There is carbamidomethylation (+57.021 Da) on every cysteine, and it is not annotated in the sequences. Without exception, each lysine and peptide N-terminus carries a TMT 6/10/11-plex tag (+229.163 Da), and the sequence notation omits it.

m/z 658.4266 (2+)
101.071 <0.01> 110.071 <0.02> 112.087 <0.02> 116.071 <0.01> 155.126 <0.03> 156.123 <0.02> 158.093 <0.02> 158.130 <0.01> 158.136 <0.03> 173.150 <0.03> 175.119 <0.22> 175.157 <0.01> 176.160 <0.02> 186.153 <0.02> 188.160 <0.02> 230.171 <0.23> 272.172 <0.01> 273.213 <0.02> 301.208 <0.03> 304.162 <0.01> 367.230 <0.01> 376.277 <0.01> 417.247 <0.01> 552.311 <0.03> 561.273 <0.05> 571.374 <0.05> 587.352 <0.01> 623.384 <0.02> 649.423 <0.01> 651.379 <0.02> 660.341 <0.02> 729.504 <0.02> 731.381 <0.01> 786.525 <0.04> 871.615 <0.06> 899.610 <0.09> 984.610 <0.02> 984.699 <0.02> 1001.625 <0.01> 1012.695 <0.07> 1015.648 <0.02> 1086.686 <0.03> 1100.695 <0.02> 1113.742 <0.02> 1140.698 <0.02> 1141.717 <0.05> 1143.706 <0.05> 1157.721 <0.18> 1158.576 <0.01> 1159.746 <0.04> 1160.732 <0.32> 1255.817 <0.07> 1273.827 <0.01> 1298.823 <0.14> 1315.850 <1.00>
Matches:
#1 AKAGLLER: 98%
Modified residues: only the fixed ones
Elemental formula: C53[13C]8H108N14[15N]2O15
Calculated monoisotopic mass: 1314.8389 Da
Matched intensity: 58%
Backbone bonds with an ion: 6 of 7
Protein: Vigilin (HDLBP, Q00341)
Position in protein: 1030-1037
Ion assignments: y(1) = 175.119; y(2) = 304.162; y(3) = 417.247; y(5) = 587.352; y(7) = 1015.648; b(1) = 301.208; b(3) = 729.504; b(4) = 786.525; b(5) = 899.610; b(6) = 1012.695; b(7)++ = 571.374; y(1)-NH3 = 158.093; a(1) = 273.213; a(5) = 871.615; a(6) = 984.699; precursor-H2O++ = 649.423; precursor = 1315.850; Imm-R-NH3 = 112.087; cleaved tag = 230.171

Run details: Source species: Homo sapiens. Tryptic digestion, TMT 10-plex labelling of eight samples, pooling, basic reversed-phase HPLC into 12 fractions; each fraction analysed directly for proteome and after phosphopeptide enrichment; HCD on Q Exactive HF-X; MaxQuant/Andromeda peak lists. Recorded for this sample: strain: iPSC line with NKX2-1 GFP and SFTPC tdTomato reporters; material: iPSC-derived alveolar epithelial type 2 cells; genotype: doxycycline-inducible KRAS G12D in AAVS1; extract: whole proteome; tmt mix: doxycycline vs vehicle. Digest: trypsin. Run on Q Exactive HF-X. Peaks come from MaxQuant's processed lists, in which most multiply charged fragments are given as 1+.